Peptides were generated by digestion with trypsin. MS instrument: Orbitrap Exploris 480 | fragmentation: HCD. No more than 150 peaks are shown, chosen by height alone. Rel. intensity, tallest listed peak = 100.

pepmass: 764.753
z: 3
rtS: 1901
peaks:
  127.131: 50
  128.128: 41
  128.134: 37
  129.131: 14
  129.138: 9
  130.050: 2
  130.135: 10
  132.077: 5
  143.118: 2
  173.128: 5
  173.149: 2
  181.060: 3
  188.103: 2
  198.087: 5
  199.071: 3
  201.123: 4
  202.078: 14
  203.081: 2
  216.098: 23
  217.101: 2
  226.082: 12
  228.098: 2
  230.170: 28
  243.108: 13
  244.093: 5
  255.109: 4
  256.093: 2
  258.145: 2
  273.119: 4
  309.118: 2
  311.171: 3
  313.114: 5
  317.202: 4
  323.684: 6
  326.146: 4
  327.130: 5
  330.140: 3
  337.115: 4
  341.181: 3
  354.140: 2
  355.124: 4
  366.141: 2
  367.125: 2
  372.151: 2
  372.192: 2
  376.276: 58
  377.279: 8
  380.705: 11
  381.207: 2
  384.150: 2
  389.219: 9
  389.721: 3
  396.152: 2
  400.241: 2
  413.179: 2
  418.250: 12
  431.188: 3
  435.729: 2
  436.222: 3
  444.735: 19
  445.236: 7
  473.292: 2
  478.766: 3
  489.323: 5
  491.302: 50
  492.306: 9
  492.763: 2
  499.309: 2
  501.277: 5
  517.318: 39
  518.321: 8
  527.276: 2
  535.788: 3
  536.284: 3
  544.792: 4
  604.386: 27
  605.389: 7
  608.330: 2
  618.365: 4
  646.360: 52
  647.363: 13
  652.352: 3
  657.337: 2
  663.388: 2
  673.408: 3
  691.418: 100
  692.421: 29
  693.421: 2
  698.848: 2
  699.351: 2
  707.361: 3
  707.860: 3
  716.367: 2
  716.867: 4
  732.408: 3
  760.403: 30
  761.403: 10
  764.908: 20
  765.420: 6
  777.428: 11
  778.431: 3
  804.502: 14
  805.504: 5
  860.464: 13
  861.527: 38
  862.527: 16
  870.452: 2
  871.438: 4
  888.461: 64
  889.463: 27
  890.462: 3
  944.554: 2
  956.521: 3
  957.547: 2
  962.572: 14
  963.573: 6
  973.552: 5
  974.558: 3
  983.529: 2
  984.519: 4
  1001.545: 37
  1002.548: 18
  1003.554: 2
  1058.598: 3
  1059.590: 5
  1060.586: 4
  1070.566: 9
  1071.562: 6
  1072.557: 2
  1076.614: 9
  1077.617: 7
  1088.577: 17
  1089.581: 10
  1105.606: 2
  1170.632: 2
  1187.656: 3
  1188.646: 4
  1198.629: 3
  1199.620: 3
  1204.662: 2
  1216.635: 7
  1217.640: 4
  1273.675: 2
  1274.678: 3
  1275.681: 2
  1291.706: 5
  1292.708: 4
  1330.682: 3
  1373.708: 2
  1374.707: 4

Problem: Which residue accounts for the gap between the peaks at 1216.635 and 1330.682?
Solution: Gap 114.047: asparagine (N), residue mass 114.043.

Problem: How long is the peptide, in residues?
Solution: Residues: 17.

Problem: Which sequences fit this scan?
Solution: (+229.16)-STVENQLSQNTGISIDK(+229.16) (99%)

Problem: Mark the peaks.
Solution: 127.13 (reporter ion) | 128.13 (reporter ion) | 128.13 (reporter ion) | 129.13 (reporter ion) | 129.14 (reporter ion) | 130.14 (reporter ion) | 173.13 (int. TV-CO) | 188.10 (int. SQ-CO) | 198.09 (int. SQ-H2O) | 201.12 (int. TV) | 216.10 (int. SQ) | 217.10 (int. SQ isotope) | 226.08 (int. EN-H2O) | 230.17 (whole tag) | 243.11 (int. NQ) | 244.09 (int. EN) | 255.11 (int. NTG-H2O) | 258.15 (int. GIS) | 273.12 (int. NTG) | 317.20 (b1) | 330.14 (int. SQN) | 354.14 (int. ENQ-H2O) | 372.15 (int. ENQ) | 376.28 (y1) | 377.28 (y1 isotope) | 400.24 (b2-H2O) | 418.25 (b2) | 431.19 (int. SQNT) | 473.29 (y2-H2O) | 489.32 (a3) | 491.30 (y2) | 492.31 (y2 isotope) | 499.31 (b3-H2O) | 517.32 (b3) | 518.32 (b3 isotope) | 604.39 (y3) | 605.39 (y3 isotope) | 618.37 (a4) | 646.36 (b4) | 647.36 (b4 isotope) | 673.41 (y4-H2O) | 691.42 (y4) | 692.42 (y4 isotope) | 693.42 (y4 2nd isotope) | 732.41 (a5) | 760.40 (b5) | 761.40 (b5 isotope) | 804.50 (y5) | 805.50 (y5 isotope) | 860.46 (a6) | 861.53 (y6) | 862.53 (y6 isotope) | 870.45 (b6-H2O) | 871.44 (b6-NH3) | 888.46 (b6) | 889.46 (b6 isotope) | 890.46 (b6 2nd isotope) | 944.55 (y7-H2O) | 962.57 (y7) | 963.57 (y7 isotope) | 973.55 (a7) | 974.56 (a7 isotope) | 983.53 (b7-H2O) | 984.52 (b7-NH3) | 1001.55 (b7) | 1002.55 (b7 isotope) | 1003.55 (b7 2nd isotope) | 1058.60 (y8-H2O) | 1059.59 (y8-NH3) | 1060.59 (a8) | 1070.57 (b8-H2O) | 1071.56 (b8-H2O isotope) | 1072.56 (b8-H2O 2nd isotope) | 1076.61 (y8) | 1077.62 (y8 isotope) | 1088.58 (b8) | 1089.58 (b8 isotope) | 1187.66 (y9-NH3) | 1188.65 (a9) | 1198.63 (b9-H2O) | 1199.62 (b9-NH3) | 1204.66 (y9) | 1216.64 (b9) | 1217.64 (b9 isotope) | 1274.68 (y10-NH3) | 1275.68 (y10-NH3 isotope) | 1291.71 (y10) | 1292.71 (y10 isotope) | 1330.68 (b10)

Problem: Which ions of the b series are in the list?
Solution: b1, b2, b3, b4, b5, b6, b7, b8, b9 and b10.

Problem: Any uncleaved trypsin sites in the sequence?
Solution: Zero.